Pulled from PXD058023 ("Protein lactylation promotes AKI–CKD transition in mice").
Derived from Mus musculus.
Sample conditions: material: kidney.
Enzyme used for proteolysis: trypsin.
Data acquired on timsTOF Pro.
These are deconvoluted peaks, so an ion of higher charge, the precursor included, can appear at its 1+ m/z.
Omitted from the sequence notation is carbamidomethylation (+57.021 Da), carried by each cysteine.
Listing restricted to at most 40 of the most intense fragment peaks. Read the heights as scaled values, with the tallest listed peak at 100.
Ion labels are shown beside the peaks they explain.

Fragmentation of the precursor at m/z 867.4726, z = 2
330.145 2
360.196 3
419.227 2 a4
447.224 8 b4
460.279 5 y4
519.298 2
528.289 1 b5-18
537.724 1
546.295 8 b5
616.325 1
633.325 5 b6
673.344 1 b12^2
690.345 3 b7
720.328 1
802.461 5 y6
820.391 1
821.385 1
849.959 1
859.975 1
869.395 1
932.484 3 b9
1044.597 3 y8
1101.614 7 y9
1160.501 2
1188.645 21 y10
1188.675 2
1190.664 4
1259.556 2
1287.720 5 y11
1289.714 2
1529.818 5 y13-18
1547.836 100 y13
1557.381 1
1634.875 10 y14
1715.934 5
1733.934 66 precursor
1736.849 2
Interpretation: VSPYVSGEIQK(+86.04)AEIK
Conf.: 90%
Other possibilities: none in contention
Modifications: hydroxyisobutyrylation on K11; Precursor mass error: +3.4 ppm; Share of listed intensity explained: 88%; Backbone bonds with an ion: 9 of 14; Taxon: Mus musculus